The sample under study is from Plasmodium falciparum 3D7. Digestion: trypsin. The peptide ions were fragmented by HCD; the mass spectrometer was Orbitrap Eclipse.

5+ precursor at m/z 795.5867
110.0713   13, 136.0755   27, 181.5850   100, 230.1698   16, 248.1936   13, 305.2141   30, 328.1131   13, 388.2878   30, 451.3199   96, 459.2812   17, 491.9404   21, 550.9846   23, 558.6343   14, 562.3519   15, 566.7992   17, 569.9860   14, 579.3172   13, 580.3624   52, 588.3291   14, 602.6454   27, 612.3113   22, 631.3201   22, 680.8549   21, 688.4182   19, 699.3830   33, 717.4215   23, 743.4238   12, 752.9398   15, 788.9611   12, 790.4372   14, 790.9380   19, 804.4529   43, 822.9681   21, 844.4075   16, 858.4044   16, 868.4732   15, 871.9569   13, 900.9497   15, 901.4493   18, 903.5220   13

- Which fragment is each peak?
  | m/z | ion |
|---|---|
| 451.3199 | y1 |
| 580.3624 | y2 |
| 804.4529 | y4 |
| 305.2141 | whole tag |
| 717.4215 | y3 |
| 631.3201 | y8^2+ |
| 680.8549 | y9^2+ |
| 491.9404 | b7^3+ |
| 688.4182 | b7-H3PO4^2+ |
| 901.4493 | y13-H3PO4^2+ iso1 |
| 566.7992 | y7^2+ |
| 844.4075 | y12-H3PO4^2+ |
| 868.4732 | b10-H3PO4^2+ |
| 900.9497 | y13-H3PO4^2+ |
| 752.9398 | b8-H3PO4^2+ |
| 562.3519 | y2-H2O |
| 558.6343 | b9^3+ |
| 903.5220 | y5 |
| 579.3172 | b4-NH3^2+ |
| 110.0713 | Imm-H |

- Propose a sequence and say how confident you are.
  (tmtpro)-RK(tmtpro)S(ph)NALDEAC(cam)LELS(ph)EEVENDVSHEK(tmtpro)
Assignment confidence: 99%

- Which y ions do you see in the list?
  y1, y2, y3, y4, y5, y7, y8 and y9.

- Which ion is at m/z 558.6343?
  Assignment for m/z 558.6343: b9^3+, i.e. the first 9 residues (RKSNALDEA), charge 3+.